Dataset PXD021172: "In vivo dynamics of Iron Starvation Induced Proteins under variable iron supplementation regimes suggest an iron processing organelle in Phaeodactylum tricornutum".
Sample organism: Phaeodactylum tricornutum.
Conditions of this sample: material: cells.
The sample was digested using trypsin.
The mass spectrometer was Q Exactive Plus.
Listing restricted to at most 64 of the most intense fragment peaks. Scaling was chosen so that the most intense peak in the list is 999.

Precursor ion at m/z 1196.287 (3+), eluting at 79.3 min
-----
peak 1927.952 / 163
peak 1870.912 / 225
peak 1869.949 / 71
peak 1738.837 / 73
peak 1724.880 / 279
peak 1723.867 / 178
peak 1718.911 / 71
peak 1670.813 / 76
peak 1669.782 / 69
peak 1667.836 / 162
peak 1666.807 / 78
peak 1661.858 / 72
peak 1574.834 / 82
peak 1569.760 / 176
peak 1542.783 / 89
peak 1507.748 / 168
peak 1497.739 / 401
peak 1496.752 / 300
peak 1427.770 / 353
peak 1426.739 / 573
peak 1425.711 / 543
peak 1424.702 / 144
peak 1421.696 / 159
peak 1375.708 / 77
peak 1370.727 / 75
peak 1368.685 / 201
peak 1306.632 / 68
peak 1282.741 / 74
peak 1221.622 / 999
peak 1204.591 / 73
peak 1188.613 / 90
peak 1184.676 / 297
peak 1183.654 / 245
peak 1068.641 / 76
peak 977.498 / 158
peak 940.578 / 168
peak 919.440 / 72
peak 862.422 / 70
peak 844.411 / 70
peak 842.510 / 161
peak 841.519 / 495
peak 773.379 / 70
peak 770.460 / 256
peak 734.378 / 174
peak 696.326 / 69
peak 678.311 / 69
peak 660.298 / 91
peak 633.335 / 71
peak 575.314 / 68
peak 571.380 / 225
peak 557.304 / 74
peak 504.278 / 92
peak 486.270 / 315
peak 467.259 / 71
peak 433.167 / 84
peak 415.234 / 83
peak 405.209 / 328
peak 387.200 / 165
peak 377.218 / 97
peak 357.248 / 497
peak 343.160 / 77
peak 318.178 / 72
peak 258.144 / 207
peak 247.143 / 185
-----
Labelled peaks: 357.248 y3 +LPK, 571.380 y5 +TI, 841.519 y8 +AAQ, 940.578 y9 +V, 1068.641 y10 +Q, 1183.654 y11 +D, 1282.741 y12 +V, 258.144 b3 +ASV, 405.209 b4 +F, 504.278 b5 +V, 575.314 b6 +A, 1421.696 b13, 1869.949 b17, 1497.739 y28-H2O^2, 387.200 b4-H2O, 486.270 b5-H2O, 557.304 b6-H2O, 1738.837 b16-H2O, 377.218 a4, 318.178 internal-FVA, 343.160 internal-VDQ
Best match: ASVFVAYTPVRDDFTSLGSFGSVDQVAAQTILPK 90%
PTMs: none
Calculated monoisotopic mass: 3585.8355 Da
Explained intensity: 35%
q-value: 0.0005
Protein: PsbP C-terminal domain-containing protein (PTTT1_LOCUS47883, A0A8J9X9D9)
Position in protein: 102-135
Protein's organism: Phaeodactylum tricornutum